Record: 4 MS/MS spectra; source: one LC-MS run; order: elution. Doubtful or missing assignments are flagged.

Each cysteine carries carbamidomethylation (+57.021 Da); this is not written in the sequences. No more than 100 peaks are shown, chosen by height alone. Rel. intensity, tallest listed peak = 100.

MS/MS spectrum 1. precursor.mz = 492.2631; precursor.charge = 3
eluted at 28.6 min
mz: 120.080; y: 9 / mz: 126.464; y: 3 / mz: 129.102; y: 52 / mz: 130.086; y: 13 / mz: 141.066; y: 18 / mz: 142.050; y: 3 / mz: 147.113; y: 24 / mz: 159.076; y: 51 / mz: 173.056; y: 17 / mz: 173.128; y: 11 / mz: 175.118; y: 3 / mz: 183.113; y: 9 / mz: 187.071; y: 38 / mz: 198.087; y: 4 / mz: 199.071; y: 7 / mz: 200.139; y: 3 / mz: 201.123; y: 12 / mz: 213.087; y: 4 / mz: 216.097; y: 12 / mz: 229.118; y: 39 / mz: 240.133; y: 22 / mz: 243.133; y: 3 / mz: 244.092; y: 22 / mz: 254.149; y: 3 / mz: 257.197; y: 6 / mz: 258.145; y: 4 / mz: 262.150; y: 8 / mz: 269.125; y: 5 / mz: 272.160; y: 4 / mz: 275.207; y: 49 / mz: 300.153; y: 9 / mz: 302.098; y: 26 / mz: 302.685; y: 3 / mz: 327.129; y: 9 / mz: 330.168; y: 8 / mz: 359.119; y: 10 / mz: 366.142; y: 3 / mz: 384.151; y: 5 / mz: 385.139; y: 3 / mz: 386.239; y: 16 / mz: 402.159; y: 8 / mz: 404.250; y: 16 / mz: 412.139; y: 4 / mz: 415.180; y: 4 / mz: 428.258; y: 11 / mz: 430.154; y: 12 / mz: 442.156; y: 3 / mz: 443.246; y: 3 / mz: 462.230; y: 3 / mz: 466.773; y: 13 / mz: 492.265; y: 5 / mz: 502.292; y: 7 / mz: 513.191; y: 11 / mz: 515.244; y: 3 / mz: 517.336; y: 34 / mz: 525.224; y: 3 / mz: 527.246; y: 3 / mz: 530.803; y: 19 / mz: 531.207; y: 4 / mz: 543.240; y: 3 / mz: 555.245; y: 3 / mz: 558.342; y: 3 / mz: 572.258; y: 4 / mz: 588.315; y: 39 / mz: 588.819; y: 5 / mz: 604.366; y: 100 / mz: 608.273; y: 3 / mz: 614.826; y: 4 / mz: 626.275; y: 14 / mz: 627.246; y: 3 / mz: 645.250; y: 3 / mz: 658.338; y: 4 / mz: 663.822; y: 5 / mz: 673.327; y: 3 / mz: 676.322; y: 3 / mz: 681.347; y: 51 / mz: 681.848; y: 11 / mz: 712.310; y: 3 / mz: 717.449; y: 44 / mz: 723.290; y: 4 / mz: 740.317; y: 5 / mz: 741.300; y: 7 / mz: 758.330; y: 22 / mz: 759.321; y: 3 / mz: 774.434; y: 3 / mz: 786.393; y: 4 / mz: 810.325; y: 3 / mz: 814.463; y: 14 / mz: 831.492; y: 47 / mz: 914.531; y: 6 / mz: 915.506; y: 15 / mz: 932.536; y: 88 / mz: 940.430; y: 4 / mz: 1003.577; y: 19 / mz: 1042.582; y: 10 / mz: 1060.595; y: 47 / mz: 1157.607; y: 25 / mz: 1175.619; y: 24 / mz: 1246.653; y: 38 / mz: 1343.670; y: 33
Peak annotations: -
Sequence: no peptide assigned

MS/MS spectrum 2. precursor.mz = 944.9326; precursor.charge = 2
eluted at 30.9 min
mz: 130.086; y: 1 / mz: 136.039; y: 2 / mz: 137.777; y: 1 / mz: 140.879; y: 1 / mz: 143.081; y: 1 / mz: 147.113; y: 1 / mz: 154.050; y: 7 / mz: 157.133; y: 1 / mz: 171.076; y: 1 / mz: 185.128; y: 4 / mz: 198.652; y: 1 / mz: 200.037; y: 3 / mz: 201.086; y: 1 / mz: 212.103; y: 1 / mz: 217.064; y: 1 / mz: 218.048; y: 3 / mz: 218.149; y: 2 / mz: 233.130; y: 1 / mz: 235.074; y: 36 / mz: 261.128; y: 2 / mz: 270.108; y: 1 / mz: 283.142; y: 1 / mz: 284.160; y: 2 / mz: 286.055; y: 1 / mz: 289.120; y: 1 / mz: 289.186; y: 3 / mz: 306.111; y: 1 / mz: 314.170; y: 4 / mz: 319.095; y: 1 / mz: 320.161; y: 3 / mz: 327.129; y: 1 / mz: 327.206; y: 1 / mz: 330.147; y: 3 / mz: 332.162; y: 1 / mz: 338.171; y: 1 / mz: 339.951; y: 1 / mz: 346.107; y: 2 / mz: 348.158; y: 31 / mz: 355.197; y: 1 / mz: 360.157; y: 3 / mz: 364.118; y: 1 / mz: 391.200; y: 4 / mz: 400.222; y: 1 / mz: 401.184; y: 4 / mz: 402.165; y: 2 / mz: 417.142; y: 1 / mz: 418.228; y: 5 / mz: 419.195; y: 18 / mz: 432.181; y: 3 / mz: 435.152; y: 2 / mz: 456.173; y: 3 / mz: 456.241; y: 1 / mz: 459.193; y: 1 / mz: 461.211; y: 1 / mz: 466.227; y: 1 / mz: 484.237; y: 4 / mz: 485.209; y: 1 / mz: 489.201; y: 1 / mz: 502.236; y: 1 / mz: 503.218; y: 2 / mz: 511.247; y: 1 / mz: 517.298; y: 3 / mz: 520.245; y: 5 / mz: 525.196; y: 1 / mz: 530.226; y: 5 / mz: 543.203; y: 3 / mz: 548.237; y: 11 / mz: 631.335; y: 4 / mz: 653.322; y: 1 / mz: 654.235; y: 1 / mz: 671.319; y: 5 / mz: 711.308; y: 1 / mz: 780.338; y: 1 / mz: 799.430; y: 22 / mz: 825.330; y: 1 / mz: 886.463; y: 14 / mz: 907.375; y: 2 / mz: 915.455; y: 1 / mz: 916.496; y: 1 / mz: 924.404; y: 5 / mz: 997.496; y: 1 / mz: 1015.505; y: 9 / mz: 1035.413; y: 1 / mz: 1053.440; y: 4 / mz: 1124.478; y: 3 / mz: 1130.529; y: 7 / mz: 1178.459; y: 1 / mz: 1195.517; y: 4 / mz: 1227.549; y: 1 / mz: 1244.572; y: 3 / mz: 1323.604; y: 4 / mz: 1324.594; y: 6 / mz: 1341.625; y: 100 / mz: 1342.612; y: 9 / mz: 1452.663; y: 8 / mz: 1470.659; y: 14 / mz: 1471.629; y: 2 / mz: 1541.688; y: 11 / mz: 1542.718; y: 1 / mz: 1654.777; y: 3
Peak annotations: -
Sequence: unidentified

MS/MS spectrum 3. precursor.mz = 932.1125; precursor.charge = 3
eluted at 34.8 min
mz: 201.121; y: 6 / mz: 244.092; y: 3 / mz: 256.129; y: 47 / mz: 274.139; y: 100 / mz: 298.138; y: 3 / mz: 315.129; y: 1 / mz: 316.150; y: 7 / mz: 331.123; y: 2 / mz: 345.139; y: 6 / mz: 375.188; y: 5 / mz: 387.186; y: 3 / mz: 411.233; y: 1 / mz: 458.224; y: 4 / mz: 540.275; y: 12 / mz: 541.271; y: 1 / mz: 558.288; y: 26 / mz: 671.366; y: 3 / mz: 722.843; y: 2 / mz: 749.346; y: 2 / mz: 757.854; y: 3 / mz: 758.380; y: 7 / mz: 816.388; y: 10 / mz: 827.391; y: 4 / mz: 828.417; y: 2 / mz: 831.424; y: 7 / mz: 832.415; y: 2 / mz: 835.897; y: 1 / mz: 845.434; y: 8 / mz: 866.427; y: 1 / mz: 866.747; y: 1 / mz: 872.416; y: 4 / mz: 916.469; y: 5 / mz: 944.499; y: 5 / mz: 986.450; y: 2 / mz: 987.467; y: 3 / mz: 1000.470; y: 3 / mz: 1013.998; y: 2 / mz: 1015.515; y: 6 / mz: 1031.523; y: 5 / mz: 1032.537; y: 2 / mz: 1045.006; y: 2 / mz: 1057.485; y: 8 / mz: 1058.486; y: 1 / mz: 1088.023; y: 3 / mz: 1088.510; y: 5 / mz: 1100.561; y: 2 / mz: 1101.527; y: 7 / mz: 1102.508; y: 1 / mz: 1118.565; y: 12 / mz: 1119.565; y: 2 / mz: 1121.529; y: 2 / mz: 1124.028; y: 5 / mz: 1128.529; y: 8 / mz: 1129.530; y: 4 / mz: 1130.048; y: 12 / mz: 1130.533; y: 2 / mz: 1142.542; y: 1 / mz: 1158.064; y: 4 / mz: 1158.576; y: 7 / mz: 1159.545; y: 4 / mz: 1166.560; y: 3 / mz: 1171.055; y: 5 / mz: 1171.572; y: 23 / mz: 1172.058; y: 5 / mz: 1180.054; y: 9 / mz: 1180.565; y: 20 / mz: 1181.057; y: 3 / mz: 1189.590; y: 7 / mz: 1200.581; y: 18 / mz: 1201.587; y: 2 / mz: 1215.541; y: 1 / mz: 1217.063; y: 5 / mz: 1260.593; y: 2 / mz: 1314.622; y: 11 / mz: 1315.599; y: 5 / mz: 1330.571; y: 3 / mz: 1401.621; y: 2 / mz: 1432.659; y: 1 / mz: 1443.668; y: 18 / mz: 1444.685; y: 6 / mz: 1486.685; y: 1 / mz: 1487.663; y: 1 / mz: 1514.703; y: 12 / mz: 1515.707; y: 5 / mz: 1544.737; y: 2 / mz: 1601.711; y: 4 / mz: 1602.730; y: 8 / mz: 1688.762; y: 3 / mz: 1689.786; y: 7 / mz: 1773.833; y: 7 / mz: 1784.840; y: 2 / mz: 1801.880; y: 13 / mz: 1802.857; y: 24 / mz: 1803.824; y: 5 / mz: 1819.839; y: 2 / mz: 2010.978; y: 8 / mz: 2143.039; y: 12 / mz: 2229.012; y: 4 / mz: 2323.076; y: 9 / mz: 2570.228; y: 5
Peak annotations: -
Sequence: no confident match

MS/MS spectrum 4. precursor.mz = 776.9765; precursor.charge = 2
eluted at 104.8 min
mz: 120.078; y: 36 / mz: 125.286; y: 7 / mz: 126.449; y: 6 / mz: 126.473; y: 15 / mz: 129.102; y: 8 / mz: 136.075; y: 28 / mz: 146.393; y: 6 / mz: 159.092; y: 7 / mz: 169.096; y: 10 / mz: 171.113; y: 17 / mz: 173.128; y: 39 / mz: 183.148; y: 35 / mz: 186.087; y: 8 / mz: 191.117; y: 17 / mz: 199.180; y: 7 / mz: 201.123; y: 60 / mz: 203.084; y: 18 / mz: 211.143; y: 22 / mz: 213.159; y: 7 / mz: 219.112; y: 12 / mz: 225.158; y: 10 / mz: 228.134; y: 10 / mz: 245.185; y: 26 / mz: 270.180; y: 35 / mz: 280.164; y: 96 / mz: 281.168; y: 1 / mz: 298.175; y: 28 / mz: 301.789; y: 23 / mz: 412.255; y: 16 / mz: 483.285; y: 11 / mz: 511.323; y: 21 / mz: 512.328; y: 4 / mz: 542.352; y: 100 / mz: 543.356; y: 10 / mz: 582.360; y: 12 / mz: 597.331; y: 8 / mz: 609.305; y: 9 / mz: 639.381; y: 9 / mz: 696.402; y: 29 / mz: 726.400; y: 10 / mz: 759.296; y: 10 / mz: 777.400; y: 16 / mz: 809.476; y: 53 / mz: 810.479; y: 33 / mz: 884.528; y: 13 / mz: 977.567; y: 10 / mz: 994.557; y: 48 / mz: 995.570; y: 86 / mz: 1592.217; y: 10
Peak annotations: -
Sequence: unassigned

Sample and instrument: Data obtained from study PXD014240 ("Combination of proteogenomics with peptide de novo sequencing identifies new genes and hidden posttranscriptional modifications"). The sample analysed here came from Sordaria macrospora. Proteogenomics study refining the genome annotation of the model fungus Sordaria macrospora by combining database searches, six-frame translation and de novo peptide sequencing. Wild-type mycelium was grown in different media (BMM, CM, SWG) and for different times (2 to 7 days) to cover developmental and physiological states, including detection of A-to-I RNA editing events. The proteins had been digested by trypsin.